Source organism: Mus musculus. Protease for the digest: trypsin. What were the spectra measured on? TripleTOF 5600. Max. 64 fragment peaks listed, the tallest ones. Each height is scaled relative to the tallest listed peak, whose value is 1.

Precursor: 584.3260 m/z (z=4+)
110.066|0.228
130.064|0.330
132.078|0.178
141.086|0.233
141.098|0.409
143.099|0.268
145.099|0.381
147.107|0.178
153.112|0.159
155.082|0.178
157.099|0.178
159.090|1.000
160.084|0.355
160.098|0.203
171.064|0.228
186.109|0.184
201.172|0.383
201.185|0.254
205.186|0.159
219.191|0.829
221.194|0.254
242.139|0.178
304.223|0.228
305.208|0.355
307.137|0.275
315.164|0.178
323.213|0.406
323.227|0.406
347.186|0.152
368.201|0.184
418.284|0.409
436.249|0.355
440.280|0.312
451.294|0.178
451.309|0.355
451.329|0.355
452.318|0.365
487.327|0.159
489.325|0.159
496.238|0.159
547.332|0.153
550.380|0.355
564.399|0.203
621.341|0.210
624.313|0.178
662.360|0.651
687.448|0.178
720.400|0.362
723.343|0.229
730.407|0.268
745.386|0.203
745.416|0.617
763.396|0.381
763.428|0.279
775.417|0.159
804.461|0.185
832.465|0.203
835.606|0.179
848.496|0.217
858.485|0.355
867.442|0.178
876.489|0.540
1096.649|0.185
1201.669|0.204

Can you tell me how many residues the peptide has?
15 residues long.

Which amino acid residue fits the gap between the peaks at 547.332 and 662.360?
The observed gap, 115.028, agrees with the residue mass of aspartate (D), 115.027.

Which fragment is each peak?
451.31: y1; 550.38: y2; 1201.67: y8; 547.33: b2; 662.36: b3; 763.40: b4; 876.49: b5; 745.39: b4-18; 858.49: b5-18; 848.50: a5; 159.09: imm W; 305.21: cleaved tag

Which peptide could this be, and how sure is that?
[iTRAQ8plex]-LEDTLWAGLTDQHVK[iTRAQ8plex] [99%]

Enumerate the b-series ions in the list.
b2, b3, b4 and b5.

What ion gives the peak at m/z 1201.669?
m/z 1201.669: y8, the last 8 residues (GLTDQHVK), charge 1+.